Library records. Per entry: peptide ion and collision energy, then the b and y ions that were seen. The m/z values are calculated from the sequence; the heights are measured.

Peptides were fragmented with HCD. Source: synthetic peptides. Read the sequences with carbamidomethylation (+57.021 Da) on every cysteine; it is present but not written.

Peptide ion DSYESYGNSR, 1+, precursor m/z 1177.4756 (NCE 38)
1. 175.119 | 100.00 (y1)
2. 203.066 | 26.32 (b2)
3. 262.151 | 40.80 (y2)
4. 366.130 | 43.43 (b3)
5. 376.194 | 13.16 (y3)
6. 433.215 | 32.89 (y4)
7. 495.172 | 35.52 (b4)
8. 582.204 | 13.16 (b5)
9. 596.279 | 21.06 (y5)
10. 683.311 | 72.36 (y6)
11. 812.353 | 6.58 (y7)
12. 975.417 | 6.58 (y8)
13. 1062.449 | 71.04 (y9)

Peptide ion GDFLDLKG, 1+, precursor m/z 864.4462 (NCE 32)
1. 204.134 | 58.01 (y2)
2. 317.218 | 37.01 (y3)
3. 320.124 | 100.00 (b3)
4. 432.245 | 22.00 (y4)
5. 433.208 | 26.00 (b4)
6. 548.235 | 77.98 (b5)
7. 661.319 | 20.00 (b6)
8. 692.398 | 18.99 (y6)

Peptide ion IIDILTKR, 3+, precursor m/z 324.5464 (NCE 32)
1. 175.119 | 48.00 (y1)
2. 202.634 | 1.00 (y3++)
3. 227.175 | 5.00 (b2)
4. 259.176 | 6.00 (y4++)
5. 303.214 | 14.00 (y2)
6. 315.719 | 7.00 (y5++)
7. 342.202 | 10.00 (b3)
8. 373.232 | 5.00 (y6++)
9. 404.262 | 62.99 (y3)
10. 429.774 | 1.00 (y7++)
11. 517.346 | 100.00 (y4)
12. 630.430 | 42.99 (y5)
13. 745.457 | 62.99 (y6)

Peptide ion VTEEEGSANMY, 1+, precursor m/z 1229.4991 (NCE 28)
1. 201.123 | 11.00 (b2)
2. 313.122 | 17.00 (y2)
3. 330.166 | 5.00 (b3)
4. 459.209 | 35.01 (b4)
5. 585.234 | 18.01 (y5)
6. 588.251 | 48.00 (b5)
7. 642.255 | 22.00 (y6)
8. 645.273 | 26.00 (b6)
9. 732.305 | 34.01 (b7)
10. 771.298 | 25.00 (y7)
11. 803.342 | 48.00 (b8)
12. 900.340 | 41.99 (y8)
13. 917.385 | 68.99 (b9)
14. 1029.383 | 5.00 (y9)
15. 1048.425 | 100.00 (b10)

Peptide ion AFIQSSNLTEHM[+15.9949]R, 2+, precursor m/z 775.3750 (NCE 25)
1. 219.113 | 52.29 (b2)
2. 322.154 | 22.73 (y2)
3. 332.197 | 34.08 (b3)
4. 459.213 | 27.27 (y3)
5. 460.255 | 9.09 (b4)
6. 545.751 | 9.09 (y9++)
7. 588.256 | 13.64 (y4)
8. 609.780 | 61.38 (y10++)
9. 634.320 | 20.46 (b6)
10. 666.322 | 100.00 (y11++)
11. 689.304 | 40.92 (y5)
12. 802.388 | 11.36 (y6)
13. 861.446 | 9.09 (b8)
14. 916.431 | 31.81 (y7)
15. 1003.463 | 40.92 (y8)
16. 1090.495 | 79.54 (y9)
17. 1218.553 | 50.00 (y10)

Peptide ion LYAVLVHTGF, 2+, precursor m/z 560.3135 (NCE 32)
1. 166.086 | 43.99 (y1)
2. 223.108 | 5.00 (y2)
3. 277.155 | 98.00 (b2)
4. 324.155 | 6.00 (y3)
5. 348.192 | 48.00 (b3)
6. 447.260 | 14.00 (b4)
7. 461.214 | 100.00 (y4)
8. 673.367 | 42.99 (y6)
9. 772.435 | 38.99 (y7)
10. 843.472 | 85.99 (y8)
11. 1006.536 | 17.00 (y9)

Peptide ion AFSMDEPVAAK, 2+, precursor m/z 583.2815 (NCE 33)
1. 147.113 | 11.00 (y1)
2. 218.150 | 12.00 (y2)
3. 219.113 | 58.01 (b2)
4. 289.187 | 27.00 (y3)
5. 306.145 | 27.00 (b3)
6. 388.255 | 3.00 (y4)
7. 430.713 | 3.00 (y8++)
8. 485.308 | 62.01 (y5)
9. 547.763 | 2.00 (y10++)
10. 614.351 | 25.00 (y6)
11. 729.378 | 62.99 (y7)
12. 860.418 | 30.00 (y8)
13. 947.450 | 100.00 (y9)

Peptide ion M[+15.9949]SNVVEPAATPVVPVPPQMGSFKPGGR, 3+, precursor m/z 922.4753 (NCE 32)
1. 175.119 | 5.00 (y1)
2. 235.075 | 25.00 (b2)
3. 289.162 | 1.00 (y3)
4. 349.118 | 18.99 (b3)
5. 386.215 | 16.00 (y4)
6. 448.186 | 36.01 (b4)
7. 514.310 | 2.00 (y5)
8. 532.769 | 1.00 (y10++)
9. 547.254 | 10.00 (b5)
10. 581.295 | 9.00 (y11++)
11. 629.822 | 100.00 (y12++)
12. 661.378 | 2.00 (y6)
13. 676.297 | 10.00 (b6)
14. 679.356 | 1.00 (y13++)
15. 727.882 | 9.00 (y14++)
16. 748.410 | 3.00 (y7)
17. 777.417 | 4.00 (y15++)
18. 805.432 | 6.00 (y8)
19. 844.387 | 3.00 (b8)
20. 875.477 | 8.00 (y17++)
21. 915.424 | 4.00 (b9)
22. 926.001 | 3.00 (y18++)
23. 936.472 | 5.00 (y9)
24. 961.519 | 2.00 (y19++)
25. 1016.472 | 7.00 (b10)
26. 1045.564 | 10.00 (y21++)
27. 1064.531 | 3.00 (y10)
28. 1110.086 | 2.00 (y22++)
29. 1159.620 | 2.00 (y23++)
30. 1161.583 | 9.00 (y11)
31. 1190.606 | 1.00 (b23++)
32. 1212.593 | 3.00 (b12)
33. 1258.636 | 46.00 (y12)
34. 1309.692 | 2.00 (y26++)
35. 1357.704 | 3.00 (y13)
36. 1454.757 | 56.98 (y14)
37. 1553.826 | 3.00 (y15)
38. 1749.947 | 10.00 (y17)